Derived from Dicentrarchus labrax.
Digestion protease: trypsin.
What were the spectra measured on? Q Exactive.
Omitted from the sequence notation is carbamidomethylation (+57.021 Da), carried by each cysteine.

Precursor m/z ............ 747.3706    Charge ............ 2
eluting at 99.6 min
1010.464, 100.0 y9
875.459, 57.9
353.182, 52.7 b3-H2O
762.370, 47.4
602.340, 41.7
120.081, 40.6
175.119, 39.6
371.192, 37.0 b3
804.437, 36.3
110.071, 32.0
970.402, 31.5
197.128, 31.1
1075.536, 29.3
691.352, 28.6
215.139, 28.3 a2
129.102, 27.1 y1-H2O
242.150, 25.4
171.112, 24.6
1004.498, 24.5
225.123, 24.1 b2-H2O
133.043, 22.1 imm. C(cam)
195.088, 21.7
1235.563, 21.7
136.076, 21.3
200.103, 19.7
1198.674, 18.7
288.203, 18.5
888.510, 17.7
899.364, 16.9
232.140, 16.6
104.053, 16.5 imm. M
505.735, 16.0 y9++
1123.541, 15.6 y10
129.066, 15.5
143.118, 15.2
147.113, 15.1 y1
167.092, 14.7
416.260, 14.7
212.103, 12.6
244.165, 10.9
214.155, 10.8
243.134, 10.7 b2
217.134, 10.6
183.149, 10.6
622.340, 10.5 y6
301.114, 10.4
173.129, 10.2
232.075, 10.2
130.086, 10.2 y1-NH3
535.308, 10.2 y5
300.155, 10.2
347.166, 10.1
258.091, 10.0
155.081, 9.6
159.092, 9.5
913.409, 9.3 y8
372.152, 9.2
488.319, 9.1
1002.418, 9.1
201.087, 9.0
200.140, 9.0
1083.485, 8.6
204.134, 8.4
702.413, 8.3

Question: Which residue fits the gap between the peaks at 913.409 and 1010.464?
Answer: The difference is 97.055, which corresponds to proline (P), residue mass 97.053.

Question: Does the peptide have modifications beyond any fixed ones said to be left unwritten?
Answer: No modifications to list.

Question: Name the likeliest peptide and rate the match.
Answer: ELQLPCMSSLTSK, near certain
Probably mixed in: GHPLGATGLAQCAELCWQLR (3+), giving 175.12 is y1; 195.09 is b2; 288.20 is y2; 416.26 is y3; 602.34 is y4; 691.35 is b8; 762.37 is y5; 804.44 is b9; 875.46 is y6; 1004.50 is y7; 1075.54 is y8; 1235.56 is y9